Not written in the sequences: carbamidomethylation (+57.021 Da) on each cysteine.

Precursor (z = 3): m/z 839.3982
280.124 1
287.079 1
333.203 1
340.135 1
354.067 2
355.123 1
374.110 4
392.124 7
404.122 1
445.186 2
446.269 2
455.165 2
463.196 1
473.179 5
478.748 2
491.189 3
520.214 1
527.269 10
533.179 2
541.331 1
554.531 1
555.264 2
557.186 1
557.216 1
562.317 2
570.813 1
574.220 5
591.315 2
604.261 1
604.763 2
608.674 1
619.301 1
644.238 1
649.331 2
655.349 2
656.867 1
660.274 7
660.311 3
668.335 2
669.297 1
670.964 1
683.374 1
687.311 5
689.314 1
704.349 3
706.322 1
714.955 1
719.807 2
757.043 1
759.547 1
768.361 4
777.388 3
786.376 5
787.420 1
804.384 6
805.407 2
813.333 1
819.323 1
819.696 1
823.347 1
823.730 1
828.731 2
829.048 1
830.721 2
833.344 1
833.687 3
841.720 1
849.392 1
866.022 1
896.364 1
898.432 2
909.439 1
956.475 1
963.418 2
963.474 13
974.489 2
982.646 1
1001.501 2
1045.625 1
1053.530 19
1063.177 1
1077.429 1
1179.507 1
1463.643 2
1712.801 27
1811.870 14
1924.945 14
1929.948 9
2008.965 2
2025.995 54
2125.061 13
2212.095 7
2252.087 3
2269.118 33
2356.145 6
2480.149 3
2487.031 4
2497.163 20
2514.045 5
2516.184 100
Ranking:
1. CSGSVTLVCNEQKPPPNSDLTGR - 99%
Mods: only the fixed ones
Chemical formula: C102H170N32O38S2
Explained intensity: 70%
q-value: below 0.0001
Observed mass: 2515.173 Da
Residues whose order the peaks leave open: C9-E11, P15-D19, L20-R23
Fragment ions:
| m/z | ion |
|---|---|
| 446.27 | y4 |
| 956.48 | y9 |
| 478.75 | y9 2+ |
| 1053.53 | y10 +P |
| 527.27 | y10 2+ |
| 591.32 | y11 2+ +K |
| 655.35 | y12 2+ +Q |
| 1712.80 | y15 +CNE |
| 1811.87 | y16 +V |
| 1924.95 | y17 +L |
| 2026.00 | y18 +T |
| 2125.06 | y19 +V |
| 2212.10 | y20 +S |
| 2269.12 | y21 +G |
| 757.04 | y21 3+ |
| 2356.15 | y22 +S |
| 392.12 | b4 |
| 491.19 | b5 +V |
| 804.38 | b8 +TLV |
| 1463.64 | b13 |
| 2008.97 | y18-NH3 |
| 2252.09 | y21-NH3 |
| 287.08 | b3-H2O |
| 374.11 | b4-H2O |
| 473.18 | b5-H2O |
| 574.22 | b6-H2O |
| 687.31 | b7-H2O |
| 786.38 | b8-H2O |
| 463.20 | a5 |
| 2516.18 | precursor |
| 404.12 | int. CNE |

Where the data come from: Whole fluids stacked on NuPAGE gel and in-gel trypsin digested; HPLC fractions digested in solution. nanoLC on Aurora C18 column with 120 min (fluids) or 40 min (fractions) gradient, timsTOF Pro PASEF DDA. Digest: trypsin. The data come from timsTOF Pro.